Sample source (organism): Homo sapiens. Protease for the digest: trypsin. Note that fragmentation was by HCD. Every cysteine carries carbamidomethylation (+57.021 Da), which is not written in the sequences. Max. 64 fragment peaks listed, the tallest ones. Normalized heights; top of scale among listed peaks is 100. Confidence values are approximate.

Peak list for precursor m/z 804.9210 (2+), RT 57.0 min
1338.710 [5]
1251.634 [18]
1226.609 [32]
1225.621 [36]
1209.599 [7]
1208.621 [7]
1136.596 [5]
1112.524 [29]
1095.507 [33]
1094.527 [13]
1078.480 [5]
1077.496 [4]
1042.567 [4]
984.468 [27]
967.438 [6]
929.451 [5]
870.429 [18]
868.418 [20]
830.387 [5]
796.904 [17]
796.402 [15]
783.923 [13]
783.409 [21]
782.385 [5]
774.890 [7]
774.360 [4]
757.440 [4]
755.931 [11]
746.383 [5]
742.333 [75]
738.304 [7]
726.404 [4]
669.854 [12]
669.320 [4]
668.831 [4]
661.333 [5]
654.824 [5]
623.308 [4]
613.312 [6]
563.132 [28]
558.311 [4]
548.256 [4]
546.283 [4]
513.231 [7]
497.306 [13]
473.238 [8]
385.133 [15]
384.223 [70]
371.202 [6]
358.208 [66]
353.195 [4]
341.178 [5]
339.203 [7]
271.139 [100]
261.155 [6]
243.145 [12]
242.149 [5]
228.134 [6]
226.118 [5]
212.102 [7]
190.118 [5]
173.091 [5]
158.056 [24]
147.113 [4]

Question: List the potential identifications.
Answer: [+43.0058]-NLLIQNKPGDDPNK (0.99)

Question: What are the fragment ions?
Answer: 147.113 is y1, 158.056 is b1, 212.102 is int(PN), 242.149 is int(IQ), 243.145 is a2, 261.155 is y2, 271.139 is b2, 341.178 is y3-NH3, 358.208 is y3, 371.202 is int(QNK), 384.223 is b3, 385.133 is int(PGDD), 473.238 is y4, 497.306 is b4, 548.256 is y10-NH3 2+, 613.312 is y11 2+, 661.333 is y12-NH3 2+, 669.854 is y12 2+, 726.404 is y13 2+, 742.333 is y7, 796.402 is prec-NH3 2+, 796.904 is prec-NH3 2+ iso1, 870.429 is y8, 967.438 is y9-NH3, 984.468 is y9, 1094.527 is y10-H2O, 1095.507 is y10-NH3, 1112.524 is y10, 1136.596 is b10, 1225.621 is y11, 1251.634 is b11, 1338.710 is y12

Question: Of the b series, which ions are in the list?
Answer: b1, b2, b3, b4, b10 and b11.

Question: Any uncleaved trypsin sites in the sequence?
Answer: Count: 0.

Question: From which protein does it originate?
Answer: Nuclear pore complex protein Nup214 (NUP214, P35658), residues 66 to 79.